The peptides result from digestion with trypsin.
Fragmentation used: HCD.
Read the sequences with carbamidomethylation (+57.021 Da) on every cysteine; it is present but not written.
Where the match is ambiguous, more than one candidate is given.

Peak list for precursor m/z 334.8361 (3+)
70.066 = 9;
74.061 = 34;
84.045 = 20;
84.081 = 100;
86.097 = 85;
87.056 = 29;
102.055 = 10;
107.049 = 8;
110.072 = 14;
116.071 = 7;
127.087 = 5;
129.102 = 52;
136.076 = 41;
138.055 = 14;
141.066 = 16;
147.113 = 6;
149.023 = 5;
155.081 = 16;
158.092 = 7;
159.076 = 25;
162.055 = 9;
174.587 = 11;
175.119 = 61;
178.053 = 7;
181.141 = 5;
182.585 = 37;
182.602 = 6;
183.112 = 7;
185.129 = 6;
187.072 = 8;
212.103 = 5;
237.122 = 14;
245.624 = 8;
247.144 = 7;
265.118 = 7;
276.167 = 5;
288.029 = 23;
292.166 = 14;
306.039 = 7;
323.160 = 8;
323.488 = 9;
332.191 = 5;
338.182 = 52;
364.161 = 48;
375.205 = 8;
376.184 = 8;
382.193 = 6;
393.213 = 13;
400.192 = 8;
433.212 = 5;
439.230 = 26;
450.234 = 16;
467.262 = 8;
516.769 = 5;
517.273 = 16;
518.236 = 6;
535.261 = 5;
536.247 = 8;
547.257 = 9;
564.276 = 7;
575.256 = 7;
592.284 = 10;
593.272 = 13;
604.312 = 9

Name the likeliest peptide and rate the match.
KYTGNTYR
Certainty: very high

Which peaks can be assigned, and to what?
74.061 [imm(T)]; 84.081 [imm(K-NH3)]; 87.056 [imm(N)]; 136.076 [imm(Y)]; 158.092 [y1-NH3+]; 175.119 [y1+]; 292.166 [b2+]; 338.182 [y2+]; 375.205 [b3-H2O+]; 376.184 [b3-NH3+]; 393.213 [b3+]; 433.212 [b4-NH3+]; 439.230 [y3+]; 450.234 [b4+]; 535.261 [y4-H2O+]; 536.247 [y4-NH3+]; 547.257 [b5-NH3+]; 564.276 [b5+]; 592.284 [y5-H2O+]; 593.272 [y5-NH3+]

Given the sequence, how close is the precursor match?
The calculated m/z comes out at 334.8383, for an error of -6.5 ppm.

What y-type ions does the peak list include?
y1, y2 and y3.